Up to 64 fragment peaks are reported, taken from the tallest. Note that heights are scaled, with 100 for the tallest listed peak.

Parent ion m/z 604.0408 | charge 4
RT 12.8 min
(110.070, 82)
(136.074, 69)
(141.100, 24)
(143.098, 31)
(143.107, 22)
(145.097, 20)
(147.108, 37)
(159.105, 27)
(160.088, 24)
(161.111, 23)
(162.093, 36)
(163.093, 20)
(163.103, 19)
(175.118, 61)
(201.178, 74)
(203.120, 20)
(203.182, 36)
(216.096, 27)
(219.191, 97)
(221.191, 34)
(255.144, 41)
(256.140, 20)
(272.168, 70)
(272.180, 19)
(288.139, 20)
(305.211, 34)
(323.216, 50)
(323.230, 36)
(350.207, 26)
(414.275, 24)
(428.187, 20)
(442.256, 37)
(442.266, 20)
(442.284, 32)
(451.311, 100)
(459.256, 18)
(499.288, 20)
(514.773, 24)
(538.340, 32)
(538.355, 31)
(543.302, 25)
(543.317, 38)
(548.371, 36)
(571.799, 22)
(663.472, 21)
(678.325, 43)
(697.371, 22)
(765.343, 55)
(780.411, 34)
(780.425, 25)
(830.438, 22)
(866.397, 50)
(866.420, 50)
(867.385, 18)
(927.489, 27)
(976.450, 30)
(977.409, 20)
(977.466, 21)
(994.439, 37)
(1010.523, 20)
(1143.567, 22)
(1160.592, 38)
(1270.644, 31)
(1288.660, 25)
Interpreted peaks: y_1 (175.118), y_2 (272.168), y_5 (678.325), y_6 (765.343), y_7 (866.397), y_8 (994.439), b_1 (442.266), b_2 (543.317), b_8 (1160.592), b_9 (1288.660), y_2-NH3 (255.144), y_8-H2O (976.450), y_8-NH3 (977.409), b_5-H2O (780.425), b_6-H2O (927.489), b_7-H2O++ (514.773), b_8-NH3 (1143.567), b_8-H2O++ (571.799), b_9-H2O (1270.644), a_1 (414.275), imm. H (110.070), imm. Y (136.074), cleaved tag (305.211)
Proposed sequence: [iTRAQ8plex]-HTPGTFTNQMQTSYNEPR, 0.99
Elemental formula: C96[13C]7H157N30[15N]O34S | Calculated mass: 2412.1435 Da | Precursor mass error: -3.9 ppm | Share of listed intensity explained: 41% | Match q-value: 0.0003 | Neutral mass: 2412.134 Da | Stretches of unproven order: P3-N8, Y14-E16

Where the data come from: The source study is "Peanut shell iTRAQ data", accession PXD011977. The sample was taken from Arachis hypogaea. Experimental condition: run type: fraction series; material: shell; extract: high-pH reversed-phase peptide fraction; itraq channels: mixed treatment conditions. enzyme=trypsin. The measurements were made on TripleTOF 5600.